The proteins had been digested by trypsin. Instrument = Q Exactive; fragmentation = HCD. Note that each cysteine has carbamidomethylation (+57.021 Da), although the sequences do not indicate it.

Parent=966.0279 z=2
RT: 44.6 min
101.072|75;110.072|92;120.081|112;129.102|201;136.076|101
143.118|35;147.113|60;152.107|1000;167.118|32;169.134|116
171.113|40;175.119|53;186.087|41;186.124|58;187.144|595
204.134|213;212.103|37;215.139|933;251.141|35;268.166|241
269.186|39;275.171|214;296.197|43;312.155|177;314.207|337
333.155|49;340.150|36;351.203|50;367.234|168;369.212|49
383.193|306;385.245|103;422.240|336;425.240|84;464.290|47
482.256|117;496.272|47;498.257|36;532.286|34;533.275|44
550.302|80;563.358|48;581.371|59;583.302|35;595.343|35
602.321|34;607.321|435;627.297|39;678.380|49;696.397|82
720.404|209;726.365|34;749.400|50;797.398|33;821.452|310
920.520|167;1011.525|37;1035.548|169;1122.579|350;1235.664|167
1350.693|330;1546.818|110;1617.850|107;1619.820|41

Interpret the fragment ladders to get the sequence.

Precursor neutral mass is 1930.041 Da (m/z 966.0279, charge state 2+).

The y series goes from the C-terminus, and its starting value is water plus a proton (19.018):
y1 147.113: +128.095 = K
y2 204.134: +57.021 = G
y3 275.171: +71.037 = A
y4 422.240: +147.069 = F
y5 550.302: +128.062 = Q
y6 607.321: +57.019 = G
y7 720.404: +113.083 = L/I
y8 821.452: +101.048 = T
y9 920.520: +99.068 = V
y10 1035.548: +115.028 = D
y11 1122.579: +87.031 = S
y12 1235.664: +113.085 = L/I
y13 1350.693: +115.029 = D
y ion 1546.818: +196.125 = possibly P + V
y ion 1617.850: +71.032 = A
The whole peptide (MH+) lies 313.20 above the last y ion, matching a gap, left open

Series: b; read from: N-terminus; start: a proton (1.007):
b2 215.139: +214.132 = possibly L/I + T
b3 314.207: +99.068 = V
b4 385.245: +71.038 = A
b ion 581.371: +196.126 = possibly P + V
b ion 696.397: +115.026 = D

Reading, N- to C-terminus: [214.132 Da]VA[196.126 Da]DLSDVTLGQFAGK (unresolved stretches are given as masses). Any L could be I.

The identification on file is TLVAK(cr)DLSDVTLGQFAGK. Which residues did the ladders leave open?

214.132 Da is TL, whose residues add up to 214.132.
196.126 Da is K(cr), whose residues add up to 196.121.
Total: 1930.041 Da calculated, 1930.041 Da from the precursor.

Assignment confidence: 0.90
Labelled peaks: y1+ +K 147.113 | y2+ +G 204.134 | y3+ +A 275.171 | y4+ +F 422.240 | y5+ +Q 550.302 | y6+ +G 607.321 | y7+ +L 720.404 | y8+ +T 821.452 | y9+ +V 920.520 | y10+ +D 1035.548 | y11+ +S 1122.579 | y12+ +L 1235.664 | y13+ +D 1350.693 | y14+ +K(cr) 1546.818 | y15+ +A 1617.850 | b2+ +TL 215.139 | b3+ +V 314.207 | b4+ +A 385.245 | b5+ +K(cr) 581.371 | b6+ +D 696.397 | y1-H2O+ 129.102 | y2-H2O+ 186.124 | y5-NH3+ 533.275 | b3-H2O+ 296.197 | b4-H2O+ 367.234 | b5-H2O+ 563.358 | b6-H2O+ 678.380 | a2+ 187.144 | internal VA-CO 143.118 | internal VA 171.113 | internal GQ 186.087 | internal AK(cr) 268.166 | internal K(cr)D 312.155 | internal GQF 333.155 | internal AK(cr)D 383.193 | internal K(cr)DL 425.240 | imm. Q 101.072 | imm. F 120.081